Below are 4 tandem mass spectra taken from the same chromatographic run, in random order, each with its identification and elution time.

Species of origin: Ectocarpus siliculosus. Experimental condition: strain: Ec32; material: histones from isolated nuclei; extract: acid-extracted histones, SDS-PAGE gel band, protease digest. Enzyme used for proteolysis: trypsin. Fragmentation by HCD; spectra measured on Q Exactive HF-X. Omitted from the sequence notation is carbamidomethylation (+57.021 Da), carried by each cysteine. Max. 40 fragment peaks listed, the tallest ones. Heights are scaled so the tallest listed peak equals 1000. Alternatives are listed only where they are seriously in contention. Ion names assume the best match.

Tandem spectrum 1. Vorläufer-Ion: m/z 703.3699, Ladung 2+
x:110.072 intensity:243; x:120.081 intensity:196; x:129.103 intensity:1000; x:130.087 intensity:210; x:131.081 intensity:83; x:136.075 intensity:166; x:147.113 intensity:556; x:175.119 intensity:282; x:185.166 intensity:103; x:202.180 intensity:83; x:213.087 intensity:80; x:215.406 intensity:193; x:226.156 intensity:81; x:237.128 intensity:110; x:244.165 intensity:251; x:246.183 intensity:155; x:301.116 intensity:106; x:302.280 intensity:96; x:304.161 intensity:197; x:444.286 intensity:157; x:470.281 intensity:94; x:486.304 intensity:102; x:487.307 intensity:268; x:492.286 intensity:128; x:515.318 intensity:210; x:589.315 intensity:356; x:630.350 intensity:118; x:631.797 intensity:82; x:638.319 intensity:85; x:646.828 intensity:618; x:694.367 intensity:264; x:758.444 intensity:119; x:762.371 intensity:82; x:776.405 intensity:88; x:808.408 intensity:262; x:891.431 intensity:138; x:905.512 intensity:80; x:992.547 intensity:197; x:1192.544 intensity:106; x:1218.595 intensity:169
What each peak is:
147.11  y1 +K
246.18  y2 +V
444.29  y4 +PT
515.32  y5 +A
630.35  y6 +D
758.44  y7 +K
905.51  y8 +F
992.55  y9 +S
589.32  y11²⁺ +GQ
646.83  y12²⁺ +N[Deamidated]
776.41  b7
891.43  b8 +D
129.10  y1-H2O
130.09  y1-NH3
638.32  y12-NH3²⁺
694.37  p-H2O²⁺
301.12  internal N[Deamidated]GQ
120.08  imm F
Potential peptides:
- LN[Deamidated]GQSFKDAPTVK (confidence 99%)
Eluted at 37.5 min

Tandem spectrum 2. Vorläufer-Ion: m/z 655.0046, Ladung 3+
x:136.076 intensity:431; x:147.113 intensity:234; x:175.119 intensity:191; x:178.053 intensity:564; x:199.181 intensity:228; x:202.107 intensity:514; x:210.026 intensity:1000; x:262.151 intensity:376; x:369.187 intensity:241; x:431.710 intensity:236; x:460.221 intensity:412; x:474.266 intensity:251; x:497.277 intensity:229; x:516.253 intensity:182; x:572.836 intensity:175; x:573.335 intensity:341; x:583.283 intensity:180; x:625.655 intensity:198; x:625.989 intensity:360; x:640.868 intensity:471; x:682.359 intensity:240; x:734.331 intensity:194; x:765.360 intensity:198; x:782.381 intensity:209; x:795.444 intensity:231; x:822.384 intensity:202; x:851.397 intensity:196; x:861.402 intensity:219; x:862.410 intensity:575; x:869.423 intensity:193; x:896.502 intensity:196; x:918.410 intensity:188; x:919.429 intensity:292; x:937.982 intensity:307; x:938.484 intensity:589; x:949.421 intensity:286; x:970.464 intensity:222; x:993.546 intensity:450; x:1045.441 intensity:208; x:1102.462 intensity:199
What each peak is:
147.11  y1 +K
682.36  y6
795.44  y7 +L
896.50  y8 +T
993.55  y9 +P
497.28  y9²⁺
369.19  b3 +PDR
583.28  b5 +VD
782.38  b7 +QA
869.42  b8 +S
970.46  b9 +T
765.36  b7-NH3
851.40  b8-H2O
Potential peptides:
- PDRVDQASTPTLSAFVMK (confidence 99%)
Eluted at 63.1 min

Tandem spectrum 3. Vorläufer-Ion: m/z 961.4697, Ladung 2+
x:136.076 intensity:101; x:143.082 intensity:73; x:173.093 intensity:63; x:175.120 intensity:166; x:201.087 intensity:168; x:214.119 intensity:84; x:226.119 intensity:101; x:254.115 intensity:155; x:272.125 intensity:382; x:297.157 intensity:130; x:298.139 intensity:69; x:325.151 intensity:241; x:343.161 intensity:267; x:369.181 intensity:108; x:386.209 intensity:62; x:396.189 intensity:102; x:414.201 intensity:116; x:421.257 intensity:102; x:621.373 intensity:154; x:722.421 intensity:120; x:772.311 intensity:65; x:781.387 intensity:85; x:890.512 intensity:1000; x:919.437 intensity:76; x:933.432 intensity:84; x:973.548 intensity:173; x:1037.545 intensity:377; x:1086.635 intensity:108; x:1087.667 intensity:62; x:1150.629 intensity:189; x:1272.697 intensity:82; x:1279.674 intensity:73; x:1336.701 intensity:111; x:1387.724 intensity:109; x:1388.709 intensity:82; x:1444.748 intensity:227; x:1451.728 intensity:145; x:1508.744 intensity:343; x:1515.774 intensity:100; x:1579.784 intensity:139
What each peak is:
175.12  y1 +R
421.26  y3 +FV
621.37  y5 +SL
722.42  y6 +T
890.51  y8 +PA
1037.55  y9 +M[Oxidation]
1150.63  y10 +I
1279.67  y11 +E
1336.70  y12 +G
1451.73  y13 +N[Deamidated]
1508.74  y14 +G
1579.78  y15 +A
201.09  b2 +EA
272.13  b3 +A
343.16  b4 +A
414.20  b5 +A
772.31  b9
973.55  y9-CH4SO
1086.64  y10-CH4SO
1272.70  y12-CH4SO
1387.72  y13-CH4SO
1444.75  y14-CH4SO
1515.77  y15-CH4SO
781.39  y15-H2O²⁺
254.12  b3-H2O
325.15  b4-H2O
396.19  b5-H2O
173.09  a2
143.08  internal AA
214.12  internal AAA
Potential peptides:
- EAAAAGN[Deamidated]GEIM[Oxidation]PATSLFVR (confidence 99%)
Eluted at 70.9 min

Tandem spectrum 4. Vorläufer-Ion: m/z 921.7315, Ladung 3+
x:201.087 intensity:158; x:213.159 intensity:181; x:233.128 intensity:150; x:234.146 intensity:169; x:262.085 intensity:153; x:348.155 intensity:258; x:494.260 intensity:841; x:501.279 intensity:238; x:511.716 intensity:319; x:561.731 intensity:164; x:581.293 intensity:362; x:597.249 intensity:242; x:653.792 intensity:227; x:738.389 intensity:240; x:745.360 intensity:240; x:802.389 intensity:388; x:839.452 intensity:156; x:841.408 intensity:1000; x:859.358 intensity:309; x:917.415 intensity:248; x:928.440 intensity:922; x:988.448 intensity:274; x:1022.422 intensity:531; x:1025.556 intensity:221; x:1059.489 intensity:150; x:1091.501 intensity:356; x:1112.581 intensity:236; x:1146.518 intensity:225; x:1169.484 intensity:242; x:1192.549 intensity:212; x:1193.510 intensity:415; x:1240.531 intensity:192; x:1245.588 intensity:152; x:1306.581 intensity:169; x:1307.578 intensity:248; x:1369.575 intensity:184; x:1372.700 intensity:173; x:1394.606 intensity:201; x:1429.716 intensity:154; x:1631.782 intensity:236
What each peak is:
234.15  y2 +SK
494.26  y4 +PY
581.29  y5 +S
841.41  y7 +PY
928.44  y8 +S
1091.50  y9 +Y
1192.55  y10 +T
1307.58  y11 +D
1394.61  y12 +S
859.36  b9
1022.42  b10 +Y
1169.48  b11 +F
1240.53  b12 +A
1369.58  b13 +E
201.09  internal AE
262.09  internal GGM[Oxidation]
348.16  internal FAE
Potential peptides:
- PELGGGM[Oxidation]SNYFAESDTYSPYSPYSK (confidence 99%)
Eluted at 69.9 min